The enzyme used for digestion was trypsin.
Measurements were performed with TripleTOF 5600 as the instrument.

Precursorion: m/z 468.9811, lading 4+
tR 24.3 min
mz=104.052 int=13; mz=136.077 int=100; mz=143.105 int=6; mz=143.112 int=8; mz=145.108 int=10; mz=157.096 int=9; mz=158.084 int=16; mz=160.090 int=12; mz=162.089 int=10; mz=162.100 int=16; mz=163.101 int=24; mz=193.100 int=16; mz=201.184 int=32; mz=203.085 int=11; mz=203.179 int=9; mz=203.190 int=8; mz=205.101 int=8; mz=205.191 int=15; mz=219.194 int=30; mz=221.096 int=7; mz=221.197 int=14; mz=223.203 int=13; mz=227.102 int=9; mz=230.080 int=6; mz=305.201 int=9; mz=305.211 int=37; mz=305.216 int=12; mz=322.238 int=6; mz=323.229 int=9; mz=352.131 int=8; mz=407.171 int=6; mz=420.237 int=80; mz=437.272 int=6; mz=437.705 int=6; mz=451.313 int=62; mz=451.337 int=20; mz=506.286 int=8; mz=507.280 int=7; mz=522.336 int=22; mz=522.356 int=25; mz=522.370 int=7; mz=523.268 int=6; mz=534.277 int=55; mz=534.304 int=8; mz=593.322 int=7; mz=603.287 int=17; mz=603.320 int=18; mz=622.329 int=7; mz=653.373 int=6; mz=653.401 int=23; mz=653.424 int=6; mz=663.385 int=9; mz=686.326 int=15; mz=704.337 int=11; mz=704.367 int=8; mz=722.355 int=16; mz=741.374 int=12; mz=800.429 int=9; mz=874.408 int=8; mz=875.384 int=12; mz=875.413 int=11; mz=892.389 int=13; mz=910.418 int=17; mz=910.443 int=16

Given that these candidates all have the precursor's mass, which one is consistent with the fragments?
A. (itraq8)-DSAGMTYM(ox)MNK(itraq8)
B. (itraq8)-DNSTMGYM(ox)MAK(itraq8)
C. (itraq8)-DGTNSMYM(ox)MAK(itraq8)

The peptide is (itraq8)-DNSTMGYM(ox)MAK(itraq8) (B). Counting the matched b and y ions gives 3 for A, 8 for B and 6 for C.

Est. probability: 85%
Lower-ranked matches: (itraq8)-DNSTMGYMM(ox)AK(itraq8) (confidence 10%)
Fragment matches for the first candidate:
451.313  y1
522.356  y2
653.401  y3
800.429  y4
420.237  b1
534.277  b2
722.355  b4
910.418  b6
704.337  b4-18
506.286  a2
593.322  a3
352.131  internal MGY
104.052  imm M
136.077  imm Y
305.211  intact tag